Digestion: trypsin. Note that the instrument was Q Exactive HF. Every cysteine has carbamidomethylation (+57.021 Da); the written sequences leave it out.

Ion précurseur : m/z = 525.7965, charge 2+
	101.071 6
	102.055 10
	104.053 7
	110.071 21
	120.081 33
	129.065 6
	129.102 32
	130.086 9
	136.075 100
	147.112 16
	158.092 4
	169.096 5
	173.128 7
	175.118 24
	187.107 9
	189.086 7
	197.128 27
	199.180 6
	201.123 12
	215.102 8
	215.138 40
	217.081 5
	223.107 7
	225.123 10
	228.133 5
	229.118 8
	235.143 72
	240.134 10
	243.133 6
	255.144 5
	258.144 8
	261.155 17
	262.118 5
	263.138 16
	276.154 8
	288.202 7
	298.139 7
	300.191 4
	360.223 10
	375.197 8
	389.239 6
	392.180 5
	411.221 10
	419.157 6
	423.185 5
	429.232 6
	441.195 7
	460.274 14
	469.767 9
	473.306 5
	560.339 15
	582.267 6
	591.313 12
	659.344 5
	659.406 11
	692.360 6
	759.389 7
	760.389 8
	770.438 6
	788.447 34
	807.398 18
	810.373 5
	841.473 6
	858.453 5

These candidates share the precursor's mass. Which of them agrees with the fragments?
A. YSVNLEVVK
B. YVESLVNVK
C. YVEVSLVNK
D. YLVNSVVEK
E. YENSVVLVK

C
For the b and y ions, the match counts are 1 for A, 6 for B, 9 for C, 2 for D and 1 for E.

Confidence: near certain
What each peak is:
102.06  imm. E
129.10  y1-H2O
130.09  y1-NH3
136.08  imm. Y
147.11  y1
235.14  a2
261.16  y2
263.14  b2
300.19  int VSL
360.22  y3
392.18  b3
429.23  int EVSL
473.31  y4
560.34  y5
659.41  y6
770.44  y7-H2O
788.45  y7